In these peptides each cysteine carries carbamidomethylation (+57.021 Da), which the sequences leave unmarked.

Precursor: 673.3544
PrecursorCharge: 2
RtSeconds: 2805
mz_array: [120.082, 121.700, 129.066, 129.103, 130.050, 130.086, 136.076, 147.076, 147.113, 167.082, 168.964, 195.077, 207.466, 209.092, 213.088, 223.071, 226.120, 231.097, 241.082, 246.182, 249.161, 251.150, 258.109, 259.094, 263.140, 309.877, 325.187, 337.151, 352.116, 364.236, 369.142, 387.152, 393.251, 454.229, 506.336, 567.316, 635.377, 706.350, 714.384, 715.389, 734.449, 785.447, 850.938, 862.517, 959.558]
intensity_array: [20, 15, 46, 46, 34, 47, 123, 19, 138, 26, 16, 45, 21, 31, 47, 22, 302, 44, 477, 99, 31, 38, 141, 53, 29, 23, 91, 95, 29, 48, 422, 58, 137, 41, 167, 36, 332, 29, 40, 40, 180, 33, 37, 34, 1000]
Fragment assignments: 147.11 [y1], 246.18 [y2], 393.25 [y3], 506.34 [y4], 635.38 [y5], 734.45 [y6], 862.52 [y7], 959.56 [y8], 259.09 [b2], 387.15 [b3], 129.10 [y1-H2O], 130.09 [y1-NH3], 241.08 [b2-H2O], 369.14 [b3-H2O], 231.10 [a2], 226.12 [internal QP], 258.11 [internal EQ], 325.19 [internal PQV], 454.23 [internal PQVE], 567.32 [internal PQVEL], 714.38 [internal PQVELF], 120.08 [imm(F)]
Best hit: EEQPQVELFVK
Conf.: 99%
Next best: none in contention
Modified residues: none | Precursor error: +1.3 ppm | Explained intensity: 82% | Bonds covered: 9 of 10 | Organism: Homo sapiens | Neutral mass: 1344.694 Da | Order not shown by the fragments: none

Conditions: The sample originates from Homo sapiens. The data were collected using HCD fragmentation.